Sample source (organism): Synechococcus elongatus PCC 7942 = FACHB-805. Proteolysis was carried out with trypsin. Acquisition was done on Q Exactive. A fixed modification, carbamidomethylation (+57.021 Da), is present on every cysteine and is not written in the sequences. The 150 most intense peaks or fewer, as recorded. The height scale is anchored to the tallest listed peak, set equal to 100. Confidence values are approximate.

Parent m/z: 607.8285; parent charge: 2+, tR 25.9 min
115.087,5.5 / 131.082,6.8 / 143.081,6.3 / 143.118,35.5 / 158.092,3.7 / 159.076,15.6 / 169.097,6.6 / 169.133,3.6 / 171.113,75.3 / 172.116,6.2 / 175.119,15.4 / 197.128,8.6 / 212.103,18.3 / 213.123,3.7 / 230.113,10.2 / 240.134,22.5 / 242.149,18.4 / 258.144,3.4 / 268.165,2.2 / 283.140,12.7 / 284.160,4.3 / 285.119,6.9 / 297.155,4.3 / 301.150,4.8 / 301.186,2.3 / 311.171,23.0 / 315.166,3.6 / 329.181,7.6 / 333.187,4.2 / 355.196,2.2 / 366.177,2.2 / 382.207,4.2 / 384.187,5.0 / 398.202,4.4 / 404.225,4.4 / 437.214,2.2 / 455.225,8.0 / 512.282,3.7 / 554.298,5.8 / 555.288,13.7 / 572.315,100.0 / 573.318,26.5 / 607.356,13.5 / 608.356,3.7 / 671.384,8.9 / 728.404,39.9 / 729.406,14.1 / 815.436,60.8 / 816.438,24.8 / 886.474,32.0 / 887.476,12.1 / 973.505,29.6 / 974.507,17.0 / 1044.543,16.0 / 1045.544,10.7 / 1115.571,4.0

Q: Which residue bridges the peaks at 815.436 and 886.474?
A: They sit 71.038 apart, and that matches alanine (A) (residue mass 71.037).

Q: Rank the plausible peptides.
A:
- VAASASGVPAAASR, probability 99%

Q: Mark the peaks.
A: internal AA-CO (115.087); internal AS-CO (131.082); internal AA (143.081); a(2) (143.118); y(1)-NH3 (158.092); internal AS (159.076); internal PA (169.097); internal VP-CO (169.133); b(2) (171.113); b(2) 13C (172.116); y(1) (175.119); internal VP (197.128); internal AAS-H2O (212.103); internal AAS (230.113); internal PAA (240.134); b(3) (242.149); internal VPA (268.165); internal AASA (301.150); a(4) (301.186); b(4)-H2O (311.171); internal ASGV (315.166); b(4) (329.181); y(3) (333.187); b(5)-H2O (382.207); internal PAAAS (398.202); y(4) (404.225); y(6)-NH3 (555.288); y(6) (572.315); y(6) 13C (573.318); y(7) (671.384); y(8) (728.404); y(8) 13C (729.406); y(9) (815.436); y(9) 13C (816.438); y(10) (886.474); y(10) 13C (887.476); y(11) (973.505); y(11) 13C (974.507); y(12) (1044.543); y(12) 13C (1045.544); y(13) (1115.571)

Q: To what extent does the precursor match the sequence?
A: Error +0.8 ppm vs. calculated m/z 607.8280.

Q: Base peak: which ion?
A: m/z 572.315 is y(6): the last 6 residues (PAAASR), charge 1+.

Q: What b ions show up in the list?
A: b2, b3 and b4.

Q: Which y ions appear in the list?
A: y1, y3, y4, y6, y7, y8, y9, y10, y11, y12 and y13.